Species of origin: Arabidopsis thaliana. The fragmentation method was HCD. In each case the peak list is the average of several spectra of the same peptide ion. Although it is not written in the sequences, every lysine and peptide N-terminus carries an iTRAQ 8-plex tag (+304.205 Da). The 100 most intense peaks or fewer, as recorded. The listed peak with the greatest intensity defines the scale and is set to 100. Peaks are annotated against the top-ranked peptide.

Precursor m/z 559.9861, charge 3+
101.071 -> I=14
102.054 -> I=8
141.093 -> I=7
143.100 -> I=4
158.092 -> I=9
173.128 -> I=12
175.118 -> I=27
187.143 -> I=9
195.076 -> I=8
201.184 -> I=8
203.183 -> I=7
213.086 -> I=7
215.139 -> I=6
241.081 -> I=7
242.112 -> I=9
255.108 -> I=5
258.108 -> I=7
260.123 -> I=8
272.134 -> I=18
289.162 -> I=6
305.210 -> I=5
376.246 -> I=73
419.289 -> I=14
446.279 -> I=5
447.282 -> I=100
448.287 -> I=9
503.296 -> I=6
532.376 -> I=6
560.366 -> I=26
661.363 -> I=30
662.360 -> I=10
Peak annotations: 447.282 is b2, 376.246 is b1, 661.363 is y6, 175.118 is y1, 272.134 is y2-NH3, 101.071 is imm Q, 419.289 is a2, 662.360 is y6 13C, 448.287 is b2 13C, 158.092 is y1-NH3, 242.112 is internal SAT-H2O, 187.143 is internal TL-CO, 102.054 is imm E, 260.123 is internal SAT, 258.108 is internal QE, 503.296 is y4, 532.376 is a3, 215.139 is internal TL, 289.162 is y2, 305.210 is cleaved tag
Candidate peptides:
* AAIQETVSATLNR [high]
Chemical formula: C64[13C]7H124N21[15N]O24; Calculated mass: 1676.9364 Da; Explained intensity: 80%; Backbone bonds with an ion: 6 of 12; From protein: Photosystem II stability/assembly factor HCF136, chloroplastic (HCF136, O82660); Protein positions: 221-233; Organism: Arabidopsis thaliana; Residues the ladder does not order: I3-V7, S8-A9, T10-L11